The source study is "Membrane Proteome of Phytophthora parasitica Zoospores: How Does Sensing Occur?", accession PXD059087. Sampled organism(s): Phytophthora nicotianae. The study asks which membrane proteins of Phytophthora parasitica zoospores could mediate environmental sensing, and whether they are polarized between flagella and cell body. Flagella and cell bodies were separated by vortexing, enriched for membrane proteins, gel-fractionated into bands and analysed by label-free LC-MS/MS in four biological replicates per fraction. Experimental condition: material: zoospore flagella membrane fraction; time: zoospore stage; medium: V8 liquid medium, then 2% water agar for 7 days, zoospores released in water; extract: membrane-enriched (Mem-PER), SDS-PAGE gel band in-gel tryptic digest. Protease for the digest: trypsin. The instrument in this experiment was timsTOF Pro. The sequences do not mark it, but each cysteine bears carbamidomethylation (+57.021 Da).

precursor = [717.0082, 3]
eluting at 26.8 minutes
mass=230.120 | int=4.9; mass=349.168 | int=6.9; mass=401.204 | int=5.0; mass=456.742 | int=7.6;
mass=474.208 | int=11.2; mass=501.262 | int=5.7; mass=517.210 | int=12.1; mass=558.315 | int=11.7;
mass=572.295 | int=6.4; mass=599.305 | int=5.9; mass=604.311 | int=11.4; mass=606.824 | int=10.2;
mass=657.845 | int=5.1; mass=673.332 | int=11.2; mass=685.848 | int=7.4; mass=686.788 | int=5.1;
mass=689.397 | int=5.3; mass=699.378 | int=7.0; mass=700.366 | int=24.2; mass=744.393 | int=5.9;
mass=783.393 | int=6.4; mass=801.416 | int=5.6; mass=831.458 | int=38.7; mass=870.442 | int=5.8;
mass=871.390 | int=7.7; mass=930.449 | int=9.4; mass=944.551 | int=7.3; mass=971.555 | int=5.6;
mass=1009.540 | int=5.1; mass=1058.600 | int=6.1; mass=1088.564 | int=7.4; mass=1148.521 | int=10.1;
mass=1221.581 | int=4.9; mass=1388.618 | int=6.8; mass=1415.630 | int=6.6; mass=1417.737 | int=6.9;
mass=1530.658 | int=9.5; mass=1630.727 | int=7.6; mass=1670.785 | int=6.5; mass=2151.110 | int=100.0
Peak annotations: y5 558.32, y7 +AD 744.39, y8 +G 801.42, y8^2 401.20, y9 +E 930.45, y15 1670.79, b7 870.44, b9 +YD 1148.52, y8-H2O 783.39, b15-H2O 1630.73
Putative peptide: DLHLLYDYDAEGADGKPEK, probability 0.90
Elemental formula: C95H141N23O34; Monoisotopic mass: 2148.0011 Da; Share of listed intensity explained: 17%; Backbone bonds with an ion: 7 of 18; Neutral mass: 2148.003 Da